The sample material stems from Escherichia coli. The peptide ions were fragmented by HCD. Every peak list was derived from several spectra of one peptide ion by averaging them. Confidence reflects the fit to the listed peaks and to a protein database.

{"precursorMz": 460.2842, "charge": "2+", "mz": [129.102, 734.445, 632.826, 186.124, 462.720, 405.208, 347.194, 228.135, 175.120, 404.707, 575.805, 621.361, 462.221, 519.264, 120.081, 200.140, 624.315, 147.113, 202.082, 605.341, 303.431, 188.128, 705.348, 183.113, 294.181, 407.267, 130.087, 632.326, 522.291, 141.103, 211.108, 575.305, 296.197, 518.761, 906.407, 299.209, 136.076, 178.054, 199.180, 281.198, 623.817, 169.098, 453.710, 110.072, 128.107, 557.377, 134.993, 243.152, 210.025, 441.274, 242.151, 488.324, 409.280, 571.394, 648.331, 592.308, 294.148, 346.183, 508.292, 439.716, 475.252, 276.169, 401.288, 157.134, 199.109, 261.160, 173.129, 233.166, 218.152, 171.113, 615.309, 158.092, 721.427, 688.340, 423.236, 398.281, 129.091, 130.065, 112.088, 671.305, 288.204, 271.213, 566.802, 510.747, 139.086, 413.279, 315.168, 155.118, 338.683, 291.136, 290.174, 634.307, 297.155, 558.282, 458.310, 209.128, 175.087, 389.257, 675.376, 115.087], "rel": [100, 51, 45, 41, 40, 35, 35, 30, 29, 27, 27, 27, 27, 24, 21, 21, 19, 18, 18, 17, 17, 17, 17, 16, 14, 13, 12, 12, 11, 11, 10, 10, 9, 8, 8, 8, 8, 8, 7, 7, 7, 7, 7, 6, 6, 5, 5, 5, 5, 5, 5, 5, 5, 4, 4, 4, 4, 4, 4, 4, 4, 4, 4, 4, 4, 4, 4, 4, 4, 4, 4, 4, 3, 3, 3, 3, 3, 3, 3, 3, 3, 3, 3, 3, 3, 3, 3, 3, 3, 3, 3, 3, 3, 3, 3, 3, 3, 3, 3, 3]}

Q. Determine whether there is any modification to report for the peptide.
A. No, none to report.

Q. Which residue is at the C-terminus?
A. Lysine [K].

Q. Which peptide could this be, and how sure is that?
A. GKIVDLFK, 0.99

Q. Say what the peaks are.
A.
120.081 → imm(F)
129.102 → y1-H2O
130.087 → y1-NH3
147.113 → y1
169.098 → b2-NH3
186.124 → b2
271.213 → a3
276.169 → y2-H2O
281.198 → b3-H2O
294.181 → y2
299.209 → b3
389.257 → y3-H2O
398.281 → b4
407.267 → y3
441.274 → internal-IVDL
475.252 → internal-VDLF
522.291 → y4
621.361 → y5
734.445 → y6

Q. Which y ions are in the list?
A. y1, y2, y3, y4, y5 and y6.

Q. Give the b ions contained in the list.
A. b2, b3 and b4.

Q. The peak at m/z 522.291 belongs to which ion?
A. Ion y4 is the peak at m/z 522.291: the last 4 residues (DLFK), charge 1+.